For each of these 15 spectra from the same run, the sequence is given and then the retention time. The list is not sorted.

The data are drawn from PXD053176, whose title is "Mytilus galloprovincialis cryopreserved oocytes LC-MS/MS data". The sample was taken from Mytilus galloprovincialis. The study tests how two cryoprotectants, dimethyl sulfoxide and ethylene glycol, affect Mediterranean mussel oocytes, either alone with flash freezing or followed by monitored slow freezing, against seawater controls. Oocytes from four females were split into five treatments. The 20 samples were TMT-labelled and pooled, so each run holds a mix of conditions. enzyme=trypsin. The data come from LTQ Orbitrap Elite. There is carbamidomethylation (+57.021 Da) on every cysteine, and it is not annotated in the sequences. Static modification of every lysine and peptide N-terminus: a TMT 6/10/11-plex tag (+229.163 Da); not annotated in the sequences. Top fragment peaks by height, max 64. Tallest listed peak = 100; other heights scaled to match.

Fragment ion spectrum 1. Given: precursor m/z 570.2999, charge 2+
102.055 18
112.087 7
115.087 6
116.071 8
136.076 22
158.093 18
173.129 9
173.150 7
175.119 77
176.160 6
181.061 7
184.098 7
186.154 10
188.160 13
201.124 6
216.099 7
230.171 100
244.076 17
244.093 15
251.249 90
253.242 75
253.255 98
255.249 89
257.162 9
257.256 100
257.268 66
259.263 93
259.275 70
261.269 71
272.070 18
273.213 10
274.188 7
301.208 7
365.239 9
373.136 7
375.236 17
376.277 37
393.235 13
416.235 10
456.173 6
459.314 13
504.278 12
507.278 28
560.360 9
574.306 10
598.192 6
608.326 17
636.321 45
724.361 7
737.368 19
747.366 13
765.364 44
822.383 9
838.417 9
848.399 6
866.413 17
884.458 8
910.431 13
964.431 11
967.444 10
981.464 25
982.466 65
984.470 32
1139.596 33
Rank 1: YNEETVR
How sure: 99%
Assignments: 175.119 (y1), 274.188 (y2), 375.236 (y3), 504.278 (y4), 747.366 (y6), 393.235 (b1), 507.278 (b2), 636.321 (b3), 765.364 (b4), 866.413 (b5), 158.093 (y1-NH3), 257.162 (y2-NH3), 848.399 (b5-H2O), 365.239 (a1), 608.326 (a3), 737.368 (a4), 838.417 (a5), 1139.596 (parent), 373.136 (internal NEE), 102.055 (immonium E), 112.087 (immonium R-NH3), 136.076 (immonium Y), 230.171 (cleaved tag)
RT (min): 58.0

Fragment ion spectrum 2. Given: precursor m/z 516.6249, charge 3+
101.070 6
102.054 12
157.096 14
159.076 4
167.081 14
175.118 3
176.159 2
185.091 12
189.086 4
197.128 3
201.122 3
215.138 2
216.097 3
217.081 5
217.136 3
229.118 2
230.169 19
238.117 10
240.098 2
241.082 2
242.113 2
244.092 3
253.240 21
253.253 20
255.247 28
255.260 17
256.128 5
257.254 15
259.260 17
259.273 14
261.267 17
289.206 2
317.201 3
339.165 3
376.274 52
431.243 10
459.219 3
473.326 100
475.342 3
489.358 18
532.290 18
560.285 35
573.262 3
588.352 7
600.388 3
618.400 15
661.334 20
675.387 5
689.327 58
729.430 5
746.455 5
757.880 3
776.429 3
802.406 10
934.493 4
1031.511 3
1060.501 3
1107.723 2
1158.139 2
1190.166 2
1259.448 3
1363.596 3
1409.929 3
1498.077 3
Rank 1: SNEEIQEIK
How sure: 99%
Assignments: 376.274 (y1), 489.358 (y2), 618.400 (y3), 746.455 (y4), 317.201 (b1), 431.243 (b2), 560.285 (b3), 689.327 (b4), 802.406 (b5), 600.388 (y3-H2O), 729.430 (y4-NH3), 289.206 (a1), 532.290 (a3), 661.334 (a4), 101.070 (immonium Q), 102.054 (immonium E), 230.169 (cleaved tag)
RT (min): 89.5

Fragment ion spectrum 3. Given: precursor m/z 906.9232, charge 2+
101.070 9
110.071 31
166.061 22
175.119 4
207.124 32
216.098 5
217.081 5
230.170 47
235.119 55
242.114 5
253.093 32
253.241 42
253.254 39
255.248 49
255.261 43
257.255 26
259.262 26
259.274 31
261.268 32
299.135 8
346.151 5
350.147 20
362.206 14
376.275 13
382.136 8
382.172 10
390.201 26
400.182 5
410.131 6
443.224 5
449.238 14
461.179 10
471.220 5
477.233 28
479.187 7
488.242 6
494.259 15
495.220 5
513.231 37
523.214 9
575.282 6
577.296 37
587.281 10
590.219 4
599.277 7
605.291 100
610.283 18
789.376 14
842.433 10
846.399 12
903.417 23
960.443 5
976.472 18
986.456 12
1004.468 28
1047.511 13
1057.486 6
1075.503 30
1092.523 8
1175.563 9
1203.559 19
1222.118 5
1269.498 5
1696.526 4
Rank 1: CSQPSGGTAQPHDEL
How sure: 99%
Assignments: 513.231 (y4), 610.283 (y5), 390.201 (b1), 477.233 (b2), 605.291 (b3), 789.376 (b5), 846.399 (b6), 903.417 (b7), 1004.468 (b8), 1075.503 (b9), 1203.559 (b10), 495.220 (y4-H2O), 587.281 (b3-H2O), 986.456 (b8-H2O), 1057.486 (b9-H2O), 362.206 (a1), 449.238 (a2), 577.296 (a3), 976.472 (a8), 1047.511 (a9), 1175.563 (a10), 216.098 (internal GGT), 242.114 (internal PSG), 299.135 (internal PSGG), 350.147 (internal PHD), 382.136 (internal HDE), 400.182 (internal SQPS), 471.220 (internal PSGGTA), 479.187 (internal PHDE), 101.070 (immonium Q), 110.071 (immonium H), 230.170 (cleaved tag)
RT (min): 67.6

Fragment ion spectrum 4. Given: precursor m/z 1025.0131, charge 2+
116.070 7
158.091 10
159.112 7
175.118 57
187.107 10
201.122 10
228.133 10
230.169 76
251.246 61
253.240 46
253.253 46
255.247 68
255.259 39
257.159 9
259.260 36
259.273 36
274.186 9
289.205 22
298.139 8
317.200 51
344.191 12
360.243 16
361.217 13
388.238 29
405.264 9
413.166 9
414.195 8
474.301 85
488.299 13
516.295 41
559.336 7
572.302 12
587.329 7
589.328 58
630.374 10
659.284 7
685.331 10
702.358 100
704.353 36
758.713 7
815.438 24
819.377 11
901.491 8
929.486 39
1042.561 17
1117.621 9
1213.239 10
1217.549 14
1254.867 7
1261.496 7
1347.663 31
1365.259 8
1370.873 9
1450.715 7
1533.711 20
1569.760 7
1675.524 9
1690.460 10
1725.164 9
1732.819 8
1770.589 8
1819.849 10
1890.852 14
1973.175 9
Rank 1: SAQADLNLSTDDDLSVR
How sure: 99%
Assignments: 175.118 (y1), 274.186 (y2), 361.217 (y3), 474.301 (y4), 589.328 (y5), 704.353 (y6), 819.377 (y7), 1347.663 (y12), 1533.711 (y14), 1732.819 (y16), 317.200 (b1), 388.238 (b2), 516.295 (b3), 587.329 (b4), 702.358 (b5), 815.438 (b6), 929.486 (b7), 1042.561 (b8), 158.091 (y1-NH3), 257.159 (y2-NH3), 344.191 (y3-NH3), 572.302 (y5-NH3), 1217.549 (y11-NH3), 685.331 (b5-NH3), 289.205 (a1), 360.243 (a2), 488.299 (a3), 559.336 (a4), 901.491 (a7), 159.112 (internal SV-CO), 187.107 (internal SV), 201.122 (internal LS), 228.133 (internal LN), 414.195 (internal ADLN), 230.169 (cleaved tag)
RT (min): 132.0

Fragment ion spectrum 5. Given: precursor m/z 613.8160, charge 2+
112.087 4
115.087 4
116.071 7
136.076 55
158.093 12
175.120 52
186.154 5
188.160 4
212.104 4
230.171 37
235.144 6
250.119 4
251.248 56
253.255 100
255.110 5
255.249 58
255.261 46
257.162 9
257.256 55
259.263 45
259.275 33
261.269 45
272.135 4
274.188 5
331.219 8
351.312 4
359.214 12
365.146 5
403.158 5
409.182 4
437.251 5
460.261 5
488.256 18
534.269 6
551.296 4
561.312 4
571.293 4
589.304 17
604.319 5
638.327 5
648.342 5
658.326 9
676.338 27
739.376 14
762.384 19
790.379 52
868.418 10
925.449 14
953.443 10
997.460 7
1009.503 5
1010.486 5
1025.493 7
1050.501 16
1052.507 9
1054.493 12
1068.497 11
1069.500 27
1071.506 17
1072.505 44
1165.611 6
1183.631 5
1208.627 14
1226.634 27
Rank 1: EETSNYVR
How sure: 99%
Assignments: 175.120 (y1), 274.188 (y2), 437.251 (y3), 551.296 (y4), 638.327 (y5), 739.376 (y6), 868.418 (y7), 359.214 (b1), 488.256 (b2), 589.304 (b3), 676.338 (b4), 790.379 (b5), 953.443 (b6), 1052.507 (b7), 158.093 (y1-NH3), 257.162 (y2-NH3), 534.269 (y4-NH3), 571.293 (b3-H2O), 658.326 (b4-H2O), 331.219 (a1), 460.261 (a2), 561.312 (a3), 648.342 (a4), 762.384 (a5), 925.449 (a6), 365.146 (internal SNY), 112.087 (immonium R-NH3), 136.076 (immonium Y), 230.171 (cleaved tag)
RT (min): 58.6

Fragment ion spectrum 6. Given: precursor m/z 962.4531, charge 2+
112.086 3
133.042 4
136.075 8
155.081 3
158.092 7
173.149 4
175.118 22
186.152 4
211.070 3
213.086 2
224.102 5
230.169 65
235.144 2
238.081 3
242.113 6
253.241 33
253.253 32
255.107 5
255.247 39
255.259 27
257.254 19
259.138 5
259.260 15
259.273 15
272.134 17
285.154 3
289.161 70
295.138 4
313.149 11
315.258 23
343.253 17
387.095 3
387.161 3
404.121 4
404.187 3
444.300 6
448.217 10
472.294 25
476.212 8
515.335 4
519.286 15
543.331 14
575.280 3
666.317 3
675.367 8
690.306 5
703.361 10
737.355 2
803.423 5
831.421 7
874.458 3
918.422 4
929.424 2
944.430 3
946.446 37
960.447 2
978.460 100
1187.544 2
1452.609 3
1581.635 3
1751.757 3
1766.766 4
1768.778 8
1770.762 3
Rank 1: IEACQDPGSAYVDNR
How sure: 99%
Assignments: 175.118 (y1), 289.161 (y2), 404.187 (y3), 666.317 (y5), 737.355 (y6), 978.460 (y9), 1452.609 (y13), 343.253 (b1), 472.294 (b2), 543.331 (b3), 703.361 (b4), 831.421 (b5), 946.446 (b6), 1187.544 (b9), 158.092 (y1-NH3), 272.134 (y2-NH3), 387.161 (y3-NH3), 960.447 (y9-H2O), 929.424 (b6-NH3), 315.258 (a1), 444.300 (a2), 515.335 (a3), 675.367 (a4), 803.423 (a5), 155.081 (internal PG), 213.086 (internal DP), 224.102 (internal PGS-H2O), 242.113 (internal PGS), 313.149 (internal PGSA), 404.121 (internal CQD), 476.212 (internal PGSAY), 575.280 (internal PGSAYV), 112.086 (immonium R-NH3), 133.042 (immonium C(cam)), 136.075 (immonium Y), 230.169 (cleaved tag)
RT (min): 93.1

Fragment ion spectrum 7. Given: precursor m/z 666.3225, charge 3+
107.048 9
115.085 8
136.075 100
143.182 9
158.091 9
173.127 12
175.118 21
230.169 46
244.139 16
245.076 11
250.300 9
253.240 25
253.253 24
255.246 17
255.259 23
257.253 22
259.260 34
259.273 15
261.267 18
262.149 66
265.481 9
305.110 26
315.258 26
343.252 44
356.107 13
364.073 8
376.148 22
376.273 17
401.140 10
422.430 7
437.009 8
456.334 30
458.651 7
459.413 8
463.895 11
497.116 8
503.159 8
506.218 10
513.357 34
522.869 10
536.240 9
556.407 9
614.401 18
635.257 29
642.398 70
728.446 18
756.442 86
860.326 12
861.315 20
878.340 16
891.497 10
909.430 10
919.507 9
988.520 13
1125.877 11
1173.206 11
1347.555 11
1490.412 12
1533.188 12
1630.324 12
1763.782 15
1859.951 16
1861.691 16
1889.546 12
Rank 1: ILGENYSLQDEEDSR
How sure: 99%
Assignments: 175.118 (y1), 262.149 (y2), 506.218 (y4), 635.257 (y5), 878.340 (y7), 343.252 (b1), 456.334 (b2), 513.357 (b3), 642.398 (b4), 756.442 (b5), 919.507 (b6), 158.091 (y1-NH3), 244.139 (y2-H2O), 860.326 (y7-H2O), 861.315 (y7-NH3), 988.520 (b7-H2O), 315.258 (a1), 614.401 (a4), 728.446 (a5), 245.076 (internal DE), 136.075 (immonium Y), 230.169 (cleaved tag)
RT (min): 119.5

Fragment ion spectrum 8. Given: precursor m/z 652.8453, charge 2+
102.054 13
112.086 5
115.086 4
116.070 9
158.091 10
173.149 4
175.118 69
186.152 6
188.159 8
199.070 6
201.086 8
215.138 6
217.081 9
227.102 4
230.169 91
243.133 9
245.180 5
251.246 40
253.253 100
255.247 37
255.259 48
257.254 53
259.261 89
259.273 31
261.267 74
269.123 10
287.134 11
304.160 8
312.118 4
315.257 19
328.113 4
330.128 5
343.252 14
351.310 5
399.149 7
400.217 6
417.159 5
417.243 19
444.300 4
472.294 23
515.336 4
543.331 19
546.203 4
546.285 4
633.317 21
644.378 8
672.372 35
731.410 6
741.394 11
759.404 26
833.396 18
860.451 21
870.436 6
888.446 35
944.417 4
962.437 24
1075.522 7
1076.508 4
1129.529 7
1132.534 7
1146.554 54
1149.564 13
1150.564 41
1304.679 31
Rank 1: IEAESELER
How sure: 99%
Assignments: 175.118 (y1), 304.160 (y2), 417.243 (y3), 546.285 (y4), 633.317 (y5), 833.396 (y7), 962.437 (y8), 343.252 (b1), 472.294 (b2), 543.331 (b3), 672.372 (b4), 759.404 (b5), 888.446 (b6), 158.091 (y1-NH3), 287.134 (y2-NH3), 400.217 (y3-NH3), 944.417 (y8-H2O), 741.394 (b5-H2O), 870.436 (b6-H2O), 315.257 (a1), 444.300 (a2), 515.336 (a3), 644.378 (a4), 731.410 (a5), 860.451 (a6), 1304.679 (parent), 312.118 (internal EAE-H2O), 330.128 (internal EAE), 417.159 (internal EAES), 102.054 (immonium E), 112.086 (immonium R-NH3), 230.169 (cleaved tag)
RT (min): 87.5

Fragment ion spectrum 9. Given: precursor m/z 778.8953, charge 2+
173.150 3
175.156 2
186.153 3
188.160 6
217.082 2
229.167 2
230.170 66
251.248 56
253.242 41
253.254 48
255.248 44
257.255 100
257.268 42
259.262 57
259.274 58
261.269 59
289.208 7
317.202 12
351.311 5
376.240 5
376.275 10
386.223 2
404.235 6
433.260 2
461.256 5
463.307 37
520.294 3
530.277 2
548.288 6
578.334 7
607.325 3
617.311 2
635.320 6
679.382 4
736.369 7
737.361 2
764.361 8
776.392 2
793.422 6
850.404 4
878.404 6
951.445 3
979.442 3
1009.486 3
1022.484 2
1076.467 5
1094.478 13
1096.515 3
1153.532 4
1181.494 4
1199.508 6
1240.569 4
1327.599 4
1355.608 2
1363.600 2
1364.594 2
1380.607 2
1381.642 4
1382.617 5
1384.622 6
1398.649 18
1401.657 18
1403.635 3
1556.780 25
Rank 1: SSGSSENTDSK
How sure: 99%
Assignments: 376.275 (y1), 463.307 (y2), 578.334 (y3), 679.382 (y4), 793.422 (y5), 1009.486 (y7), 1240.569 (y10), 317.202 (b1), 404.235 (b2), 461.256 (b3), 548.288 (b4), 635.320 (b5), 764.361 (b6), 878.404 (b7), 979.442 (b8), 1094.478 (b9), 776.392 (y5-NH3), 386.223 (b2-H2O), 530.277 (b4-H2O), 617.311 (b5-H2O), 1076.467 (b9-H2O), 289.208 (a1), 376.240 (a2), 433.260 (a3), 520.294 (a4), 607.325 (a5), 736.369 (a6), 850.404 (a7), 1556.780 (parent), 230.170 (cleaved tag)
RT (min): 43.7

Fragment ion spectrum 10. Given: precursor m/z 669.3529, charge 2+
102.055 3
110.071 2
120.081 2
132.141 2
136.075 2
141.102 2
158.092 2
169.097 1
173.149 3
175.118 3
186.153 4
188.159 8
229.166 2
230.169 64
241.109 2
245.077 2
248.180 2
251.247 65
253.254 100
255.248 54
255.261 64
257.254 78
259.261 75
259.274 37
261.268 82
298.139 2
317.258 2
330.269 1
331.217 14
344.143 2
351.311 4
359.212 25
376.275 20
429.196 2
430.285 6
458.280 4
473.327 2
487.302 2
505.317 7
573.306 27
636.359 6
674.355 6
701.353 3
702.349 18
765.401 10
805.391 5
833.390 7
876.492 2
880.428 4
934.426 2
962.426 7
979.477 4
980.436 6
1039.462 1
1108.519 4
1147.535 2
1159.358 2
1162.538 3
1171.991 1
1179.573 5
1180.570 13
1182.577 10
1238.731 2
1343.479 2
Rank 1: EVDEMEK
How sure: 99%
Assignments: 376.275 (y1), 505.317 (y2), 636.359 (y3), 765.401 (y4), 880.428 (y5), 359.212 (b1), 458.280 (b2), 573.306 (b3), 702.349 (b4), 833.390 (b5), 962.426 (b6), 487.302 (y2-H2O), 331.217 (a1), 430.285 (a2), 674.355 (a4), 805.391 (a5), 102.055 (immonium E), 230.169 (cleaved tag)
RT (min): 82.6

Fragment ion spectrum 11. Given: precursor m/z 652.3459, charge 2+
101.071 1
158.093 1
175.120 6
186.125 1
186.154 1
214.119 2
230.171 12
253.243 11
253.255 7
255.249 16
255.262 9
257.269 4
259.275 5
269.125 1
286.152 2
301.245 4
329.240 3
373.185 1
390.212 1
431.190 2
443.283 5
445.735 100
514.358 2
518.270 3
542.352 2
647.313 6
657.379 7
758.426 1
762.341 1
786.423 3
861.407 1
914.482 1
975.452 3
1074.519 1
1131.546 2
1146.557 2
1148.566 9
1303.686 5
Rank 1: VNVDEQSQR
How sure: 99%
Assignments: 175.120 (y1), 390.212 (y3), 518.270 (y4), 647.313 (y5), 762.341 (y6), 861.407 (y7), 975.452 (y8), 329.240 (b1), 443.283 (b2), 542.352 (b3), 657.379 (b4), 786.423 (b5), 914.482 (b6), 158.093 (y1-NH3), 286.152 (y2-NH3), 373.185 (y3-NH3), 301.245 (a1), 514.358 (a3), 758.426 (a5), 1303.686 (parent), 101.071 (immonium Q), 230.171 (cleaved tag)
RT (min): 57.6

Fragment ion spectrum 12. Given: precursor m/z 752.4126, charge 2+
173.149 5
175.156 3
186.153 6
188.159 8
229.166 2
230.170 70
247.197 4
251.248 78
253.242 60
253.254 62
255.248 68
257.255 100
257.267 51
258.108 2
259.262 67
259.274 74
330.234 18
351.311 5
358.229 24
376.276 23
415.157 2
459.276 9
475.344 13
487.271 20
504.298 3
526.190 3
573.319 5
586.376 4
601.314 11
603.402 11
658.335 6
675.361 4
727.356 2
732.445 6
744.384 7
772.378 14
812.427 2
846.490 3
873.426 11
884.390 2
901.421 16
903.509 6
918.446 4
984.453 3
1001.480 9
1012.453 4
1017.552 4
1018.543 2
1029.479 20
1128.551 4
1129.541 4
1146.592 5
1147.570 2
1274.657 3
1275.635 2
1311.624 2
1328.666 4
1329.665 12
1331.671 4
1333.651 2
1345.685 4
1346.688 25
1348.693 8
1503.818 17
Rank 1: QENGNEQVK
How sure: 99%
Assignments: 376.276 (y1), 475.344 (y2), 603.402 (y3), 732.445 (y4), 846.490 (y5), 903.509 (y6), 1017.552 (y7), 1146.592 (y8), 358.229 (b1), 487.271 (b2), 601.314 (b3), 658.335 (b4), 772.378 (b5), 901.421 (b6), 1029.479 (b7), 1128.551 (b8), 586.376 (y3-NH3), 884.390 (b6-NH3), 1012.453 (b7-NH3), 330.234 (a1), 459.276 (a2), 573.319 (a3), 744.384 (a5), 873.426 (a6), 1001.480 (a7), 1503.818 (parent), 415.157 (internal ENGN), 230.170 (cleaved tag)
RT (min): 53.9

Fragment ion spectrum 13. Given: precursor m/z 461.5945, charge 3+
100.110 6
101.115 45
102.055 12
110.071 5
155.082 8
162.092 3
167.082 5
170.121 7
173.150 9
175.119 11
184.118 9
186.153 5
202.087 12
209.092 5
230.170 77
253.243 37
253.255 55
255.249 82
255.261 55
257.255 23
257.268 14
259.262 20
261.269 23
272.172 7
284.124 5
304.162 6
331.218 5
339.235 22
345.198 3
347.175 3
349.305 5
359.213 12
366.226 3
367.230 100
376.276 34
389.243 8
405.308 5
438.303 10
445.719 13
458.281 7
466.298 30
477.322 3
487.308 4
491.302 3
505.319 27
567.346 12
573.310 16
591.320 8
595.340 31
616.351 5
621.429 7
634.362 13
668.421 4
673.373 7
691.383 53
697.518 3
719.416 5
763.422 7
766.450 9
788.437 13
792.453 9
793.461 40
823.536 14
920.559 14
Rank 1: HVEPGEEK
How sure: 99%
Assignments: 376.276 (y1), 505.319 (y2), 634.362 (y3), 691.383 (y4), 788.437 (y5), 367.230 (b1), 184.118 (b1++), 466.298 (b2), 595.340 (b3), 487.308 (y2-H2O), 616.351 (y3-H2O), 673.373 (y4-H2O), 339.235 (a1), 438.303 (a2), 567.346 (a3), 284.124 (internal EPG), 102.055 (immonium E), 110.071 (immonium H), 230.170 (cleaved tag)
RT (min): 51.2

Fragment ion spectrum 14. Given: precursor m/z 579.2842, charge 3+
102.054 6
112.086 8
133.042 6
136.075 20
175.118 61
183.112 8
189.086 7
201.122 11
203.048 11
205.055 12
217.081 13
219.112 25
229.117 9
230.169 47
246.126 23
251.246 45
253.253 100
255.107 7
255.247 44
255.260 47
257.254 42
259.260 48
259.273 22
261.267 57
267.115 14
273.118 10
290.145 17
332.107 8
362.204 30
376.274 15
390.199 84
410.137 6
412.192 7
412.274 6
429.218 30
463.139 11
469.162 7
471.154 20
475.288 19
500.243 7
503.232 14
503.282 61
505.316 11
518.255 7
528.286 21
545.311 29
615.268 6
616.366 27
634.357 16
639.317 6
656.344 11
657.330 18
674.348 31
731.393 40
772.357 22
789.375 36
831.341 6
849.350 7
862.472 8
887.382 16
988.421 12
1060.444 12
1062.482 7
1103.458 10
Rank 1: CLLDTDDEVRDR
How sure: 99%
Assignments: 175.118 (y1), 290.145 (y2), 545.311 (y4), 674.348 (y5), 789.375 (y6), 503.232 (y8++), 390.199 (b1), 503.282 (b2), 616.366 (b3), 731.393 (b4), 273.118 (y2-NH3), 429.218 (y3-NH3), 528.286 (y4-NH3), 656.344 (y5-H2O), 657.330 (y5-NH3), 772.357 (y6-NH3), 887.382 (y7-NH3), 988.421 (y8-NH3), 1103.458 (y9-NH3), 362.204 (a1), 475.288 (a2), 189.086 (internal DT-CO), 201.122 (internal LD-CO), 217.081 (internal DT), 229.117 (internal LD), 332.107 (internal DTD), 500.243 (internal DEVR), 102.054 (immonium E), 112.086 (immonium R-NH3), 133.042 (immonium C(cam)), 230.169 (cleaved tag)
RT (min): 87.7

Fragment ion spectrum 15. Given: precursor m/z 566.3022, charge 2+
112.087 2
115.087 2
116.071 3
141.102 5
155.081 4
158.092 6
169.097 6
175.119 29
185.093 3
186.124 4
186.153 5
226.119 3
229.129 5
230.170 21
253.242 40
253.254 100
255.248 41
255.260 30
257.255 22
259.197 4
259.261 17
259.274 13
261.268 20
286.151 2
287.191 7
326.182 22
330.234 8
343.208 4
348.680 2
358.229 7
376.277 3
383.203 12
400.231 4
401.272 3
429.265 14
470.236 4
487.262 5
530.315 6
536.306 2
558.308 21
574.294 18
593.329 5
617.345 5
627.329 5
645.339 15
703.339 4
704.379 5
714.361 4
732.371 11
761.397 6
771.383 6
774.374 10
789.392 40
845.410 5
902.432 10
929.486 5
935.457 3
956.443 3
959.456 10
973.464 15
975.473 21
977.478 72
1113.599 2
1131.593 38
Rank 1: GAAESSGPAR
How sure: 99%
Assignments: 175.119 (y1), 343.208 (y3), 400.231 (y4), 487.262 (y5), 574.294 (y6), 703.339 (y7), 774.374 (y8), 845.410 (y9), 287.191 (b1), 358.229 (b2), 429.265 (b3), 558.308 (b4), 645.339 (b5), 732.371 (b6), 789.392 (b7), 158.092 (y1-NH3), 229.129 (y2-NH3), 326.182 (y3-NH3), 383.203 (y4-NH3), 470.236 (y5-NH3), 627.329 (b5-H2O), 714.361 (b6-H2O), 771.383 (b7-H2O), 259.197 (a1), 330.234 (a2), 401.272 (a3), 530.315 (a4), 617.345 (a5), 704.379 (a6), 761.397 (a7), 1131.593 (parent), 226.119 (internal GPA), 112.087 (immonium R-NH3), 230.170 (cleaved tag)
RT (min): 37.1